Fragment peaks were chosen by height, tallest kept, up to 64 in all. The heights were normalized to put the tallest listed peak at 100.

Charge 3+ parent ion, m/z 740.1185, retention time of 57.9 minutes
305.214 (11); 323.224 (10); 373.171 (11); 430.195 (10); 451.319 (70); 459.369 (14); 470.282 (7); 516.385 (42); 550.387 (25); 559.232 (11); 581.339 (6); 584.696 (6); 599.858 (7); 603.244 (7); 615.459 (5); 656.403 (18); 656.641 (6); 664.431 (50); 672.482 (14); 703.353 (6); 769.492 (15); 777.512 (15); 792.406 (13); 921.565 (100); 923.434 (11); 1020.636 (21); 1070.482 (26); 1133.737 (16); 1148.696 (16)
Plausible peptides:
1. (+304.21)-ITHLSTLQVGSLNVK(+304.21) - 99%
Modified residues: a TMTpro tag on the N-terminus and a TMTpro tag on K15
Elemental formula: C87[13C]14H174N22[15N]4O28
Calculated mass: 2217.3342 Da
Intensity explained: 62%
Protein match: Hydroxyacylglutathione hydrolase, mitochondrial (HAGH, Q16775)
Position in protein: 137-151
Species: Homo sapiens
Precursor neutral mass: 2217.334 Da
Order not fixed by the main ion series: I1-H3, S5-L7, G10-S11
Annotated peaks: 305.21 cleaved tag | 451.32 y1 | 470.28 b6-H2O 2+ | 550.39 y2 | 599.86 b8 2+ | 656.40 b3 | 664.43 y3 | 769.49 b4 | 777.51 y4 | 921.57 y6 | 1020.64 y7 | 1148.70 y8

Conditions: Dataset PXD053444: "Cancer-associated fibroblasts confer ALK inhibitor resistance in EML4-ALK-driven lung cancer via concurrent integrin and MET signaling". The sample analysed here came from Homo sapiens. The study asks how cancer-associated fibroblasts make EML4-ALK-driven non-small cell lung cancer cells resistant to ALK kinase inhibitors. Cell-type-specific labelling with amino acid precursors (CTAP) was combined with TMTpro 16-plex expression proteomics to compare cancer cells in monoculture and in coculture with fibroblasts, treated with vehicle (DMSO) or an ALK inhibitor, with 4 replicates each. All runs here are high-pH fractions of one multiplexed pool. Proteins were digested with trypsin. Spectra were acquired on Q Exactive.